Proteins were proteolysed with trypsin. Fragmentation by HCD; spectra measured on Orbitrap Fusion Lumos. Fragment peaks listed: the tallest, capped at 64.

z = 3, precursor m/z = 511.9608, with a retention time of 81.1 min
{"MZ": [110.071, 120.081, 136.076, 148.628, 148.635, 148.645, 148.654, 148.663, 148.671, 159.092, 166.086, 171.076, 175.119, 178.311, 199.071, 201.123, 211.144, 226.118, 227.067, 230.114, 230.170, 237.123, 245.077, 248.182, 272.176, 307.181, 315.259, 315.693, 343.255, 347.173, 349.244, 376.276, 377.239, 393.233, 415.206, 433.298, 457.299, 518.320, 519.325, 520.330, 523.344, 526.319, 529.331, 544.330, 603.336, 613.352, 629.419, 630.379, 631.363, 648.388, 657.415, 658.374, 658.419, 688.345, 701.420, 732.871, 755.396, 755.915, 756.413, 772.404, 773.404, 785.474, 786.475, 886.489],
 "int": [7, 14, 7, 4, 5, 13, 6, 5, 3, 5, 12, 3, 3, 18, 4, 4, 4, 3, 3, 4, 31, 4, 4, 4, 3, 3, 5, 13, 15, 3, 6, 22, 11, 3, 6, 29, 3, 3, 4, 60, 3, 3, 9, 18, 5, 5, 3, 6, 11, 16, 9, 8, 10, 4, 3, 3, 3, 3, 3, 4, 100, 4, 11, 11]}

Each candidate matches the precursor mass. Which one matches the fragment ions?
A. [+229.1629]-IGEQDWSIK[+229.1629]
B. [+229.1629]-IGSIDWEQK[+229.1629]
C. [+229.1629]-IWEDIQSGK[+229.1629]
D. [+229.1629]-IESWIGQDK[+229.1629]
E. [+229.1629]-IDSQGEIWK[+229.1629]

Option C: [+229.1629]-IWEDIQSGK[+229.1629].

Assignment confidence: 0.99
Marked peaks: y1 +K[+229.1629] 376.28, y2 +G 433.30, y3 +S 520.33, y4 +Q 648.39, b1 +[+229.1629]-I 343.26, b2 +W 529.33, b3 +E 658.37, b4 +D 773.40, b5 +I 886.49, y4-17 631.36, y4-18^2 315.69, b4-18 755.40, a1 315.26, a3 630.38, int(ED-18) 227.07, int(ED) 245.08, W immonium 159.09, tag ion 230.17